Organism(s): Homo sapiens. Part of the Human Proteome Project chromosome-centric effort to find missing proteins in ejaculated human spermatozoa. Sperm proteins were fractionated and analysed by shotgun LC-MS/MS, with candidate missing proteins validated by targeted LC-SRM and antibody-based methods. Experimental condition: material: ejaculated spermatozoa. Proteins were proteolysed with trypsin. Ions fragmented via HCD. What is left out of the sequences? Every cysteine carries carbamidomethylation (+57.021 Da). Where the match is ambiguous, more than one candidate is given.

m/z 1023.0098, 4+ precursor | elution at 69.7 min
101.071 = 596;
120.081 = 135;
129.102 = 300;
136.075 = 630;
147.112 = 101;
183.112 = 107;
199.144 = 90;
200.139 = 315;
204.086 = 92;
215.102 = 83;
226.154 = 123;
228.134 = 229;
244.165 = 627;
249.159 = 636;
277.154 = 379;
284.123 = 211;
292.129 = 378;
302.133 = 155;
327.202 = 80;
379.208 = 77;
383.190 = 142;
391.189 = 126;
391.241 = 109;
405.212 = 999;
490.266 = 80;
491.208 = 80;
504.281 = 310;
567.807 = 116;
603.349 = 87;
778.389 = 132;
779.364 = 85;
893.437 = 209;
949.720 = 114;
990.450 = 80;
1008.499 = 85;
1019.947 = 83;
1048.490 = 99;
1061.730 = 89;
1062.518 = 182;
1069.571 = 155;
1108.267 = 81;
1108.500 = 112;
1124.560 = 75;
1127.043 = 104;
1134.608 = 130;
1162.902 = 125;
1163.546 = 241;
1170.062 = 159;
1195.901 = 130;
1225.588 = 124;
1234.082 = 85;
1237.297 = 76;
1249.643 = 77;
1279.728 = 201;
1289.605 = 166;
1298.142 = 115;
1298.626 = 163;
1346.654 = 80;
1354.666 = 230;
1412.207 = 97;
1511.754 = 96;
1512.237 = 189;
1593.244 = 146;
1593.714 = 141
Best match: IYQVVDSVYSNILQQSGTNKEFYYDIKDTNTAFPK
Confidence: 99%
Lower-ranked matches: none
Mods: none | Chemical formula: C186H278N44O60 | Error: +1.1 ppm | Cleavages seen: 17 of 34 | From protein: Fibrous sheath-interacting protein 2 (FSIP2, Q5CZC0) | Protein's organism: Homo sapiens | Precursor neutral mass: 4088.010 Da | Residues whose order the peaks leave open: I1-Y2, S7-V8, S10-I12, S16-Y24, I26-K27, D28-A32
Interpreted peaks:
imm. Q 101.07
imm. F 120.08
y(1)-H2O 129.10
imm. Y 136.08
y(1) 147.11
int. VV 199.14
int. QV-CO 200.14
int. VD 215.10
y(2)-H2O 226.15
int. QV 228.13
y(2) 244.17
a(2) 249.16
b(2) 277.15
int. VDS-H2O 284.12
int. YQ 292.13
int. VDS 302.13
int. QVV 327.20
y(3) 391.24
b(3) 405.21
int. YQVV 490.27
b(4) 504.28
y(10) 2+ 567.81
b(5) 603.35
y(8) 893.44
y(27) 3+ 1062.52
y(29) 3+ 1124.56
y(10) 1134.61
y(30) 3+ 1162.90
y(20) 2+ 1170.06
y(31) 3+ 1195.90
y(21)-NH3 2+ 1225.59
y(21) 2+ 1234.08
y(11) 1249.64
y(22)-NH3 2+ 1289.61
y(22) 2+ 1298.14
y(23) 2+ 1354.67
y(26) 2+ 1511.75
y(27) 2+ 1593.24